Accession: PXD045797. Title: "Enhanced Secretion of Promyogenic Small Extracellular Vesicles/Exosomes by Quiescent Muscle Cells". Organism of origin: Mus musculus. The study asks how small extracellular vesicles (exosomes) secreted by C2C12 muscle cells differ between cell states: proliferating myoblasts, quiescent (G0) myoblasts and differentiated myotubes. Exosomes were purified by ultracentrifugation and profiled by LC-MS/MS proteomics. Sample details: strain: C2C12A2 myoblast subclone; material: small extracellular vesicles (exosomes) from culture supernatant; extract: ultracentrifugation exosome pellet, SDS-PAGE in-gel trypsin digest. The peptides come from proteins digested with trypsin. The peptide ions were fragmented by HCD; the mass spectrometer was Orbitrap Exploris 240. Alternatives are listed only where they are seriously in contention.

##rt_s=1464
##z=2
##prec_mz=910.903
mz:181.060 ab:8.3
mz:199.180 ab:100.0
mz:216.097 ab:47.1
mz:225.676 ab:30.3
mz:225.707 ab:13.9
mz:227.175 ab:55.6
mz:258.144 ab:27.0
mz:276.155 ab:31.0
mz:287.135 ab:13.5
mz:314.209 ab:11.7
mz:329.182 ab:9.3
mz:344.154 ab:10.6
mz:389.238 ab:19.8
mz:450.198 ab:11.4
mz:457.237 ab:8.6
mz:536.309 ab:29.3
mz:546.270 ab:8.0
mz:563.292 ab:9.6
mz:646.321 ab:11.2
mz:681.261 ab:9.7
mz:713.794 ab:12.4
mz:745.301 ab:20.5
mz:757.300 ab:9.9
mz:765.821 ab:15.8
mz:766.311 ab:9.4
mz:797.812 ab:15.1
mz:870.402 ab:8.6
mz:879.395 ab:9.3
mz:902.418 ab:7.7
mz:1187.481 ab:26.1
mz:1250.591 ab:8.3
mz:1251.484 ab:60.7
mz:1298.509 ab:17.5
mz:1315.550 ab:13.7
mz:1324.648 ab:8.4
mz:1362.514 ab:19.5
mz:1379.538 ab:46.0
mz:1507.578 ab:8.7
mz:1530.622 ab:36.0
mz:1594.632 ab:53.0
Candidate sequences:
1. LLSQQC(pam)SYMGGC(pam)FLE - tentative
Measured neutral mass: 1819.791 Da
Annotation:
y(10)	1251.48
y(11)	1379.54
y(13)	1594.63
b(2)	227.18
b(3)	314.21
y(11)-NH3	1362.51
a(2)	199.18
internal SQ	216.10
internal LSQ	329.18
internal SQQ	344.15
internal LSQQ	457.24